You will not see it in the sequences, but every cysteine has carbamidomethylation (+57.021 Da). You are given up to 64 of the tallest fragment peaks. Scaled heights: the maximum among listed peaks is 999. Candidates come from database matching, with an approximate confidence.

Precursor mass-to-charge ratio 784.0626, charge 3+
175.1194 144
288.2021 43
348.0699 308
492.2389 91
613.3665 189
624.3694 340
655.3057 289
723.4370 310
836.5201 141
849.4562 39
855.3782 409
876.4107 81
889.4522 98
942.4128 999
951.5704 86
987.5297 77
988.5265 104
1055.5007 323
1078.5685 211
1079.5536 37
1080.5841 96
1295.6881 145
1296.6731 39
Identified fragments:
y8: 942.4128
y7: 855.3782
b6: 624.3694
y9: 1055.5007
b7: 723.4370
y5: 655.3057
b12: 1295.6881
y1: 175.1194
b8: 836.5201
b10: 1080.5841
y4: 492.2389
Top candidate: KGDPLIVLDESQLSAEYESTR
Est. probability: 99%
Alternatives: none found
Modified residues: none | Molecular formula: C101H164N26O38 | Organism: Pseudomonas putida | Stretches of unproven order: K1-I6, D9-E10, S11-Q12, A15-E16, E18-T20

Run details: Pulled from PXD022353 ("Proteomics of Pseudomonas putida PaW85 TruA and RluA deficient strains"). The sample was prepared from Pseudomonas putida KT2440. Conditions of this sample: strain: PaW85 (KT2440 isogenic); material: whole cells; genotype: rluA deletion; medium: M9 glucose + casamino acids; time: mid-log phase. Enzyme: trypsin. Source instrument: LTQ Orbitrap XL.